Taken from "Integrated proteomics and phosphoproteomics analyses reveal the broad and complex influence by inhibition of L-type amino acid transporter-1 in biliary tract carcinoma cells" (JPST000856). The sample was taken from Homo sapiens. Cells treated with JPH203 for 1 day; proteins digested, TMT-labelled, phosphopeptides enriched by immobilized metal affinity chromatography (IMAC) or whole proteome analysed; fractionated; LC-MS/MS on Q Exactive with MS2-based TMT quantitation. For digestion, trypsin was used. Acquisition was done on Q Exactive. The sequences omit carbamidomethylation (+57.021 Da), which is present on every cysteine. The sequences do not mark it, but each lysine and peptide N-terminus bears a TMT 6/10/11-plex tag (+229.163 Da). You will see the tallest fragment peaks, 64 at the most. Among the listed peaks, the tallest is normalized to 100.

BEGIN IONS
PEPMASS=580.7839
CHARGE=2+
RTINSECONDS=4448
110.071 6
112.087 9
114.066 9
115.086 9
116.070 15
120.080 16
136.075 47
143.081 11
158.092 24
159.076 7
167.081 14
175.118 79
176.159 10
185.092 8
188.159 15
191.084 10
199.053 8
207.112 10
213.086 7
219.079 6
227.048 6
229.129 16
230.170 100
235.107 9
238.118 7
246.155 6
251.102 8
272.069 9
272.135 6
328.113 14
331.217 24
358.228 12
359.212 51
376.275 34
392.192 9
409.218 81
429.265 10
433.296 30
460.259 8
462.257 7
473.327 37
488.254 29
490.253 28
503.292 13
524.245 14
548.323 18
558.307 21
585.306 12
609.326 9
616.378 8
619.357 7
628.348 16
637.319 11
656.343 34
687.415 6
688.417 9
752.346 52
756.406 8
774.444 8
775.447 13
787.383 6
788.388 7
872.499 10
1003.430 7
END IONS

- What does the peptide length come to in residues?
  Length: 7 residues.

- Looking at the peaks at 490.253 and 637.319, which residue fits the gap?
  The separation is 147.066, consistent with phenylalanine (F) at residue mass 147.068.

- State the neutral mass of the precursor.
  1159.553 Da, found by subtracting 1.00728 from the m/z and multiplying the difference by 2.

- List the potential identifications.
  EMFN[Deamidated]YAR (very high)

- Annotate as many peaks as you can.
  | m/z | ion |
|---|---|
| 175.12 | y1 |
| 246.16 | y2 |
| 409.22 | y3 |
| 524.25 | y4 |
| 359.21 | b1 |
| 490.25 | b2 |
| 637.32 | b3 |
| 752.35 | b4 |
| 158.09 | y1-NH3 |
| 229.13 | y2-NH3 |
| 392.19 | y3-NH3 |
| 331.22 | a1 |
| 462.26 | a2 |
| 609.33 | a3 |
| 207.11 | internal YA-CO |
| 235.11 | internal YA |
| 112.09 | Imm-R-NH3 |
| 120.08 | Imm-F |
| 136.08 | Imm-Y |
| 230.17 | cleaved tag |

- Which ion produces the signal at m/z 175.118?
  It is y1 at m/z 175.118: the last residue (R), charge 1+.

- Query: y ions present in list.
  y1, y2, y3 and y4.